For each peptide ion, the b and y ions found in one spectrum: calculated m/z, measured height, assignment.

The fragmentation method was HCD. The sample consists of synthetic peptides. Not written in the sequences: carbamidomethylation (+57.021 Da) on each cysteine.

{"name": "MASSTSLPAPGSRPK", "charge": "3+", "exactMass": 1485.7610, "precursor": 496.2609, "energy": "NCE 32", "data": [[203.085,16,"b2"],[244.166,1,"y2"],[290.117,4,"b3"],[321.190,71,"y6^2+"],[356.709,3,"y7^2+"],[377.149,2,"b4"],[405.235,16,"y8^2+"],[461.777,3,"y9^2+"],[487.299,4,"y4"],[544.320,18,"y5"],[555.817,2,"y11^2+"],[565.229,4,"b6"],[599.333,2,"y12^2+"],[641.373,100,"y6"],[642.849,6,"y13^2+"],[678.367,5,"y14^2+"],[712.410,15,"y7"],[809.463,90,"y8"],[922.547,3,"y9"],[1009.579,3,"y10"]]}

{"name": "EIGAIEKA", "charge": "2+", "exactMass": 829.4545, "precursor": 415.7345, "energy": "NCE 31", "data": [[218.150,100,"y2"],[230.642,9,"y4^2+"],[243.134,27,"b2"],[266.160,4,"y5^2+"],[347.193,60,"y3"],[371.193,18,"b4"],[460.277,59,"y4"],[531.314,14,"y5"],[588.335,82,"y6"],[701.419,3,"y7"]]}

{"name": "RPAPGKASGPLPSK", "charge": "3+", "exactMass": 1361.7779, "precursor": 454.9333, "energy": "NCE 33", "data": [[147.113,19,"y1"],[234.145,18,"y2"],[254.161,15,"b2"],[271.171,7,"y5^2+"],[299.682,3,"y6^2+"],[304.187,3,"b6^2+"],[325.198,36,"b3"],[331.198,100,"y3"],[339.706,28,"b7^2+"],[343.198,2,"y7^2+"],[383.222,5,"b8^2+"],[411.733,13,"b9^2+"],[422.251,2,"b4"],[442.764,2,"y9^2+"],[444.282,4,"y4"],[460.259,4,"b10^2+"],[479.272,48,"b5"],[516.801,18,"b11^2+"],[519.801,3,"y11^2+"],[541.334,11,"y5"],[565.327,3,"b12^2+"],[598.356,18,"y6"],[603.846,1,"y13^2+"],[607.367,22,"b6"],[608.844,4,"b13^2+"],[678.405,7,"b7"],[685.388,35,"y7"],[756.425,23,"y8"],[765.437,2,"b8"],[822.458,3,"b9"],[941.541,2,"y10"],[1032.595,2,"b11"]]}